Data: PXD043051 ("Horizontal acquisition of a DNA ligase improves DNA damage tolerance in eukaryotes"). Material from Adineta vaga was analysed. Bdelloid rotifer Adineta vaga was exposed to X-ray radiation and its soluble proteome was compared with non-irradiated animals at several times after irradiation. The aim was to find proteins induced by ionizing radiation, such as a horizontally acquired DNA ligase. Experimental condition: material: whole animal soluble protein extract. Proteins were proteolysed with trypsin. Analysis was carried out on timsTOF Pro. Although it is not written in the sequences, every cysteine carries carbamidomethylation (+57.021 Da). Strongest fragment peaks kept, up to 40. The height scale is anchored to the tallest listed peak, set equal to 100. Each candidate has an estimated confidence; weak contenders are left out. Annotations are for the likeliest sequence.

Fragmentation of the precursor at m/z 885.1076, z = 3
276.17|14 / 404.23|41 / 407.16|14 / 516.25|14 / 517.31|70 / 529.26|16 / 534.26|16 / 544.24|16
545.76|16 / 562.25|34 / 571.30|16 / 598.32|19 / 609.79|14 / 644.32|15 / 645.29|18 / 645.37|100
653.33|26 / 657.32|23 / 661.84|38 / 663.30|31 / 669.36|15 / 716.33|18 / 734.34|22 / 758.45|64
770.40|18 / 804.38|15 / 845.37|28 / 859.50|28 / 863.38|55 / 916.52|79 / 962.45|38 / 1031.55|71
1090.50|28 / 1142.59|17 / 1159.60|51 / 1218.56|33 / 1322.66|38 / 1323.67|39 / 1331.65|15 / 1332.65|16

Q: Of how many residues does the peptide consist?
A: A total of 23 residues.

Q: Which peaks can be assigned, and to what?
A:
276.17: y2
404.23: y3
517.31: y4
645.37: y5
758.45: y6
859.50: y7
916.52: y8
1031.55: y9
1159.60: y10
1322.66: y11
661.84: y11^2
562.25: b5
663.30: b6
734.34: b7
863.38: b8
962.45: b9
1090.50: b10
1218.56: b11
1331.65: b12
571.30: y10-H2O^2
653.33: y11-NH3^2
544.24: b5-H2O
645.29: b6-H2O
716.33: b7-H2O
845.37: b8-H2O
407.16: internal YQD
1323.67: y11 13C
1332.65: b12 13C

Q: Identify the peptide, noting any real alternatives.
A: EGDLFTAEVQQIYQDGTLQLQTR, probability 98%

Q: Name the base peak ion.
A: The peak at m/z 645.37 is assigned to y5, which represents the last 5 residues (QLQTR), charge 1+.